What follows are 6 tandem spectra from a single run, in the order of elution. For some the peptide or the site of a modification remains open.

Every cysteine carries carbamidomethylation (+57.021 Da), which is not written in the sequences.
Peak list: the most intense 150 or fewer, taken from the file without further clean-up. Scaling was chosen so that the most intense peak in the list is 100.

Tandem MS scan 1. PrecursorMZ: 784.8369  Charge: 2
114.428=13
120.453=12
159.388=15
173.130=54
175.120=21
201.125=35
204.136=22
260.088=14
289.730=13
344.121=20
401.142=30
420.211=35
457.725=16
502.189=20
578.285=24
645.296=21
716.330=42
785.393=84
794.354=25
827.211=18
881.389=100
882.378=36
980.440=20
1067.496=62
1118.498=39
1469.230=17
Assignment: (+43.01)-DANGTSVSSESASEGK
Confidence: 85%
Error: -0.3 ppm | Intensity explained: 44% | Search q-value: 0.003
Peaks accounted for:
y2: 204.136
b3: 344.121
b4: 401.142
y4: 420.211
b5: 502.189
y6: 578.285
y8: 794.354
y9: 881.389
y10: 980.440
y11: 1067.496

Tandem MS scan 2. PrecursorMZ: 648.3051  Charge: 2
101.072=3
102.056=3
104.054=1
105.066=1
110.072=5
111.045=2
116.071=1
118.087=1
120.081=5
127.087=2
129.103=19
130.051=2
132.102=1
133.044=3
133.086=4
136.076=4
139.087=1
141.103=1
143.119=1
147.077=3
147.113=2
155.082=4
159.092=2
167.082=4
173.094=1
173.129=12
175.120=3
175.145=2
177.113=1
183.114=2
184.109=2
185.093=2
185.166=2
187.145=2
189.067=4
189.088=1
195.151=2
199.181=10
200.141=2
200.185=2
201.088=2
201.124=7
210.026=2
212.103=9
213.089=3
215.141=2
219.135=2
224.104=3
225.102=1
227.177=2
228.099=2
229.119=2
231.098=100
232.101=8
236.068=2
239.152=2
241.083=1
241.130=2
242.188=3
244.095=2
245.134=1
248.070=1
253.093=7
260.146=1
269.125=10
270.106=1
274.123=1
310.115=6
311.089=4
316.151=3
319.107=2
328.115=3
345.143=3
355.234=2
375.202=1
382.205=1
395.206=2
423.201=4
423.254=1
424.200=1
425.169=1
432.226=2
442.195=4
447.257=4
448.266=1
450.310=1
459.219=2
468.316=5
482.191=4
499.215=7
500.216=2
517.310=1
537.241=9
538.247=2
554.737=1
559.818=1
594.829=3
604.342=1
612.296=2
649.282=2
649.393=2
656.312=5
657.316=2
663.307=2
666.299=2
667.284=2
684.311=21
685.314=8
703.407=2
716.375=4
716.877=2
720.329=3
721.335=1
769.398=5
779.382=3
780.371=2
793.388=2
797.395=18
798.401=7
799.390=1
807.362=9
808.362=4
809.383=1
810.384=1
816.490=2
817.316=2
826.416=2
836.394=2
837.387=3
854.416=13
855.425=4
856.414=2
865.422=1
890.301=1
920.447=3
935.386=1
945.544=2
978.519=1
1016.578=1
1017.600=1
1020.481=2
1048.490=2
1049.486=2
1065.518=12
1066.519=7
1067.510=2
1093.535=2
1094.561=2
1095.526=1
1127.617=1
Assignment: DHGLNFIGPNPD
Confidence: 99%
Error: +1.1 ppm | Intensity explained: 57% | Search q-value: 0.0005 | Protein match: Biotin carboxylase (AXG93_669s1170, A0A176W9Z8)
Peaks accounted for:
immonium H: 110.072
immonium F: 120.081
internal GP-CO: 127.087
internal GP: 155.082
internal PN-CO: 184.109
internal PN: 212.103
y2-H2O: 213.089
a2: 225.102
y2: 231.098
y2 isotope: 232.101
b2: 253.093
internal GPN: 269.125
b3: 310.115
y3-NH3: 328.115
y3: 345.143
internal LNF: 375.202
a4: 395.206
b4: 423.201
b4 isotope: 424.200
y4-NH3: 425.169
internal GLNF: 432.226
y4: 442.195
y5-NH3: 482.191
y5: 499.215
y5 isotope: 500.216
b5: 537.241
b5 isotope: 538.247
y6: 612.296
a6: 656.312
a6 isotope: 657.316
b6-H2O: 666.299
b6-NH3: 667.284
b6: 684.311
b6 isotope: 685.314
a7: 769.398
b7-H2O: 779.382
b7-NH3: 780.371
b7: 797.395
b7 isotope: 798.401
b8-NH3: 837.387
b8: 854.416
b8 isotope: 855.425
b10-NH3: 1048.490
b10-NH3 isotope: 1049.486
b10: 1065.518
b10 isotope: 1066.519

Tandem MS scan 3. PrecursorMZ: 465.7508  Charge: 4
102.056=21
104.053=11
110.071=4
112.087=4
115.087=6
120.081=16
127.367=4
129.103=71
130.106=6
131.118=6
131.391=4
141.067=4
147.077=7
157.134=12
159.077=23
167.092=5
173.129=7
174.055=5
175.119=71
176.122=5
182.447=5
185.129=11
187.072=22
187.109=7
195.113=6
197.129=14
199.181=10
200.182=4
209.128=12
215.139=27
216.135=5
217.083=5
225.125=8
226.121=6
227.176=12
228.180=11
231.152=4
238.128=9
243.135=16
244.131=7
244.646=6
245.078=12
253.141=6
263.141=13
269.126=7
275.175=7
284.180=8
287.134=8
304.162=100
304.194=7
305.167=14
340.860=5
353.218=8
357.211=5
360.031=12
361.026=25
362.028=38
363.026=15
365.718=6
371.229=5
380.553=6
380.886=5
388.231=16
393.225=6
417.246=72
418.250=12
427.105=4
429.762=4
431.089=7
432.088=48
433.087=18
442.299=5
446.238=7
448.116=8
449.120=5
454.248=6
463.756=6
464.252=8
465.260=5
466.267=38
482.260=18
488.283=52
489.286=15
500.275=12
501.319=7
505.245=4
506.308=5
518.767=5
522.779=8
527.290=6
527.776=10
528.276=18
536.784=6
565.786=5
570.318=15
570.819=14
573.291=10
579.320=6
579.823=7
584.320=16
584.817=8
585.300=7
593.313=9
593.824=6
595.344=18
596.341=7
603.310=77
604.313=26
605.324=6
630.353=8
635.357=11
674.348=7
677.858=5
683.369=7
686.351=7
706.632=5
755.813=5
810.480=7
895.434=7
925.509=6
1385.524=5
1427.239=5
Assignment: ELKEISKDEIADALER picked at isotope +1
Confidence: 99%
Intensity explained: 51% | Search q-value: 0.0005
Peaks accounted for:
a1: 102.056
immonium R-NH3: 112.087
internal IA-CO: 157.134
internal AD-CO: 159.077
y1: 175.119
y1 isotope: 176.122
internal IA: 185.129
internal AD: 187.072
y3^2+: 209.128
a2: 215.139
internal SK: 216.135
internal DE-CO: 217.083
b2-H2O: 225.125
b2: 243.135
internal KD: 244.131
y4^2+: 244.646
internal DE: 245.078
y2-NH3: 287.134
y2: 304.162
y2 isotope: 305.167
b3-H2O: 353.218
b3: 371.229
y3: 417.246
y3 isotope: 418.250
b4-H2O: 482.260
y4: 488.283
y4 isotope: 489.286
b4: 500.275
b9-H2O^2+: 527.776
b9-H2O^2+ isotope: 528.276
b9^2+: 536.784
b10-H2O^2+: 584.320
b10-H2O^2+ isotope: 584.817
y5-H2O: 585.300
b5-H2O: 595.344
y5: 603.310
y5 isotope: 604.313
y6: 674.348
b6-NH3: 683.369
b12^2+: 686.351
b7-H2O: 810.480
b8-H2O: 925.509

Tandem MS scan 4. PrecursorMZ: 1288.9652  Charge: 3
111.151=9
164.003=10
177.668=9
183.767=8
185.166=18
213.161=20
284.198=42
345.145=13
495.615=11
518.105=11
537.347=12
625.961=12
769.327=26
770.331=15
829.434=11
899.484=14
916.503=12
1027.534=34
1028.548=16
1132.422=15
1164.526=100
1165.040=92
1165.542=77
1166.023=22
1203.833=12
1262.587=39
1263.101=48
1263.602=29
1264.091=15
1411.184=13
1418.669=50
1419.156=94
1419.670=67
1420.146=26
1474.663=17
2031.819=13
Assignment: LVALSEQSAQPSQPVPGSDIEDNRLVFTDTGEFCR picked at isotope +2
Confidence: 60%
Peaks accounted for:
a2: 185.166
b2: 213.161
b3: 284.198
y6: 769.327
y6 isotope: 770.331
b9: 899.484
b10: 1027.534
y20^2+: 1164.526
y22^2+: 1262.587
y25^2+: 1418.669

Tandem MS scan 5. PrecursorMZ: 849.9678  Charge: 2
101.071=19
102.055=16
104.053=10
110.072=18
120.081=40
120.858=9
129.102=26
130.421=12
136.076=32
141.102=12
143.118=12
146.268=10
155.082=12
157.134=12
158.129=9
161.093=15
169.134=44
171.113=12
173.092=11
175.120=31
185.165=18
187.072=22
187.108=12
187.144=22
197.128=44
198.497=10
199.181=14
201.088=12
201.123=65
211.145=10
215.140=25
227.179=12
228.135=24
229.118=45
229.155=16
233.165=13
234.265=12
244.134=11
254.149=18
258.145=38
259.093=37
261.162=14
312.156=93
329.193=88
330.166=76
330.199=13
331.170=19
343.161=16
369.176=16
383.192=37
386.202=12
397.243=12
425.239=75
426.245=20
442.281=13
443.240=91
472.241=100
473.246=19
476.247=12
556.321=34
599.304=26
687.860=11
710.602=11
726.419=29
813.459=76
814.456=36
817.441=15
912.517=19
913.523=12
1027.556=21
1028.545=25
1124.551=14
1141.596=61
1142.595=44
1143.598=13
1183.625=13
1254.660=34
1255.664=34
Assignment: DITILNDVSGIINPGR picked at isotope +2
Confidence: 99%
Intensity explained: 61% | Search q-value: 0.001
Peaks accounted for:
internal GI-CO: 143.118
internal PG: 155.082
internal GI: 171.113
y1: 175.120
internal VS: 187.108
internal IT-CO: 187.144
internal IT-H2O: 197.128
a2: 201.123
internal IT: 215.140
internal LN: 228.135
b2: 229.118
internal SGI: 258.145
b3-H2O: 312.156
y3: 329.193
b3: 330.166
y3 isotope: 330.199
b3 isotope: 331.170
internal LND: 343.161
b4-H2O: 425.239
b4-H2O isotope: 426.245
y4: 443.240
y5: 556.321
y7: 726.419
y8: 813.459
y8 isotope: 814.456
y9: 912.517
y9 isotope: 913.523
y10: 1027.556
b10: 1028.545
y11-NH3: 1124.551
b11: 1141.596
b11 isotope: 1142.595
b11 2nd isotope: 1143.598
y12: 1254.660
y12 isotope: 1255.664

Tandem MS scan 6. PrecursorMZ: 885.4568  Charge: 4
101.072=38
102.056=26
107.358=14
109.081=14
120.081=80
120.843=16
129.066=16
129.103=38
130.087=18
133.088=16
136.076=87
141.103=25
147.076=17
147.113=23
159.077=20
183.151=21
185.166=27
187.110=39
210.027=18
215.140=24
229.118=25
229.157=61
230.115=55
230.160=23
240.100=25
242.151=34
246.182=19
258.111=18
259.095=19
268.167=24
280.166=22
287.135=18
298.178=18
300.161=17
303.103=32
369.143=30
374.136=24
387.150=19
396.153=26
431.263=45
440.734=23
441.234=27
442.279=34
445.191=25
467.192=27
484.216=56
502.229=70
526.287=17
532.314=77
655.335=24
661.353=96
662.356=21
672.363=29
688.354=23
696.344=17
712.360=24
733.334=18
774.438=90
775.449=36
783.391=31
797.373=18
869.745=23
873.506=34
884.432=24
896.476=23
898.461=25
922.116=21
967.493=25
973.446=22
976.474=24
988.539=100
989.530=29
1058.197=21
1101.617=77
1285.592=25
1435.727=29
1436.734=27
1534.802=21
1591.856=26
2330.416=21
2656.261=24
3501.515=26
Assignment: QSQSAPLSVEEQIATIYTGVNGYLDVLETGQVK picked at isotope +1
Confidence: 85%
Intensity explained: 62% | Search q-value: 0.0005
Peaks accounted for:
a1: 101.072
immonium E: 102.056
y1-H2O: 129.103
y1-NH3: 130.087
immonium Y: 136.076
y1: 147.113
internal SA: 159.077
internal SV: 187.110
internal TI: 215.140
internal VE: 229.118
y2-NH3: 229.157
internal EQ-CO: 230.115
y2-NH3 isotope: 230.160
internal EQ-H2O: 240.100
internal QI: 242.151
y2: 246.182
internal EQ: 258.111
internal EE: 259.095
internal PLS-H2O: 280.166
internal QSA: 287.135
internal PLS: 298.178
internal EEQ-H2O: 369.143
internal EEQ: 387.150
y4: 431.263
internal SVEE: 445.191
b5-H2O: 484.216
b5: 502.229
internal PLSVE: 526.287
y5: 532.314
internal PLSVEE: 655.335
y6: 661.353
y6 isotope: 662.356
b7: 712.360
y7: 774.438
y8: 873.506
b9: 898.461
y9: 988.539
y10: 1101.617
y13: 1435.727
y13 isotope: 1436.734
y14: 1534.802
y15: 1591.856

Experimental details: Species sampled: Marchantia polymorpha. The sample was digested using trypsin. Spectra were recorded on Q Exactive using HCD fragmentation.